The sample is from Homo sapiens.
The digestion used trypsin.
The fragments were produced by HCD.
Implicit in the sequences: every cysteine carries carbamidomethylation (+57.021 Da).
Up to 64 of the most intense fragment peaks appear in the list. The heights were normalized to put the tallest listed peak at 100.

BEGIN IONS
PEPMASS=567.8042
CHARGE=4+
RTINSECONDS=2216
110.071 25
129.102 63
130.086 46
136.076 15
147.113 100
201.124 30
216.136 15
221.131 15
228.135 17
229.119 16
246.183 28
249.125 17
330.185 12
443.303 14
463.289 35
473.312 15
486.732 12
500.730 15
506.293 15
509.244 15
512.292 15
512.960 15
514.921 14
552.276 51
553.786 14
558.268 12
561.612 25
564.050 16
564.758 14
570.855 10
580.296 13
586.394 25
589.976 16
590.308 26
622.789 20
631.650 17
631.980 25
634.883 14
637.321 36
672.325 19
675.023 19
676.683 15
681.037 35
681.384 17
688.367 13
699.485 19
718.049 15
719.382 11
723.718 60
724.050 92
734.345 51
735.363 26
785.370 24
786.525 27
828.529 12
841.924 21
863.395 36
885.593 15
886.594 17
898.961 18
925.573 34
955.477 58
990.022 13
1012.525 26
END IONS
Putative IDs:
1. VESRFDEHQSKPEILNLVK, 99%
Modifications: none
Precursor mass error: -1.5 ppm
Explained intensity: 62%
Bonds covered: 14 of 18
Source protein: Collagen alpha-3(VI) chain (COL6A3, P12111)
Position in protein: 886-904
Taxon: Homo sapiens
Measured neutral mass: 2267.188 Da
Fragment ions: 110.071 = imm. H, 129.102 = y1-H2O, 130.086 = y1-NH3, 147.113 = y1, 201.124 = a2, 216.136 = internal SK, 228.135 = internal LN, 229.119 = b2, 246.183 = y2, 463.289 = y8^2, 473.312 = y4, 500.730 = b8^2, 512.292 = y13^3, 561.612 = b14^3, 564.758 = b9^2, 570.855 = y10^2, 586.394 = y5, 634.883 = y11^2, 637.321 = b16^3, 672.325 = b11^2, 675.023 = b17^3, 699.485 = y6, 723.718 = y18^3, 724.050 = y18^3 iso1, 734.345 = b6, 785.370 = b13^2, 828.529 = y7, 841.924 = b14^2, 863.395 = b7, 925.573 = y8, 955.477 = b16^2